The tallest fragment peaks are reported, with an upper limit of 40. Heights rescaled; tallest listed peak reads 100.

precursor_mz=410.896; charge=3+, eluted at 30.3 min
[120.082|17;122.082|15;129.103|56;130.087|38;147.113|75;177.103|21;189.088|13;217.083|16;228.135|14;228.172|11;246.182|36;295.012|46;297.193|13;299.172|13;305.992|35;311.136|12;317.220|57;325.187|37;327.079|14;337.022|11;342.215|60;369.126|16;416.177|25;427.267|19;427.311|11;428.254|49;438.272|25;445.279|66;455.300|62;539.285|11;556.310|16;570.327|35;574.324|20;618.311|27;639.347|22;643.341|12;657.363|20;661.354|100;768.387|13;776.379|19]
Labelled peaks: 147.11 = y1 +K, 246.18 = y2 +V, 317.22 = y3 +A, 445.28 = y4 +Q, 574.32 = y5 +E, 661.35 = y6 +S, 776.38 = y7 +D, 228.17 = b2 +KV, 342.22 = b3 +N, 455.30 = b4 +L, 570.33 = b5 +D, 657.36 = b6 +S, 129.10 = y1-H2O, 130.09 = y1-NH3, 427.27 = y4-H2O, 428.25 = y4-NH3, 556.31 = y5-H2O, 643.34 = y6-H2O, 325.19 = b3-NH3, 438.27 = b4-NH3, 639.35 = b6-H2O, 768.39 = b7-H2O, 189.09 = int. SE-CO, 217.08 = int. SE, 228.14 = int. NL, 299.17 = int. QAV, 416.18 = int. SEQA
Sequence: KVNLDSEQAVK
Certainty: 99%
Modifications: none | Share of listed intensity explained: 79% | From protein: DNA polymerase delta subunit 3 (POLD3, Q15054) | Residues: 248-258 | Protein's organism: Homo sapiens | Neutral mass: 1229.666 Da | Stretches of unproven order: K1-V2

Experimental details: Species sampled: Homo sapiens. Fragmentation technique: HCD.